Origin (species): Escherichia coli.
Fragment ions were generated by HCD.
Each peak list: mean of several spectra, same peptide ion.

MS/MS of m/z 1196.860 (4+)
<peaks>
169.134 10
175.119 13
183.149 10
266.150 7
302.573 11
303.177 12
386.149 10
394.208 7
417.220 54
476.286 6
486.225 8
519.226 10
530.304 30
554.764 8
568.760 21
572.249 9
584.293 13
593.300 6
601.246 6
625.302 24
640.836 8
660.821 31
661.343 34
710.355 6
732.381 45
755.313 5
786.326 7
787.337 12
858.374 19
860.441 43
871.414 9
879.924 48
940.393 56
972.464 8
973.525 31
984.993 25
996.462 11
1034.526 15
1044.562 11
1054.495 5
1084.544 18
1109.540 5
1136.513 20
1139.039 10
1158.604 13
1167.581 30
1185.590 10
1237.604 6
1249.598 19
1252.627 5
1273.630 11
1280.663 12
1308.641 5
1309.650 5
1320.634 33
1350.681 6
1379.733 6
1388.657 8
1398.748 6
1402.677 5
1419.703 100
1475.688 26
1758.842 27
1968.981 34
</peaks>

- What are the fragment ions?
  175.119 (y1); 303.177 (y2); 417.220 (y3); 530.304 (y4); 661.343 (y5); 732.381 (y6); 860.441 (y7); 973.525 (y8); 1044.562 (y9); 1158.604 (y10); 1273.630 (y11); 1388.657 (y12); 1475.688 (y13); 1758.842 (y16); 879.924 (y16++); 1968.981 (y18); 984.993 (y18++); 1034.526 (y19++); 755.313 (b7); 940.393 (b9); 519.226 (b10++); 1136.513 (b11); 568.760 (b11++); 1249.598 (b12); 625.302 (b12++); 1320.634 (b13); 660.821 (b13++); 1419.703 (b14); 710.355 (b14++); 1139.039 (b22++); 871.414 (y16-NH3++); 1402.677 (b14-NH3); 1350.681 (b26-NH3++); 386.149 (int PQC[+57.0215]); 486.225 (int PSVSD); 572.249 (int PQC[+57.0215]VS); 601.246 (int PSVSDD)

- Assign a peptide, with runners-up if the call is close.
  1) AMAETHNGQPVLAVPQC[+57.0215]VSSQALLTIVPLPSVSDDNALQAMINQR (99%)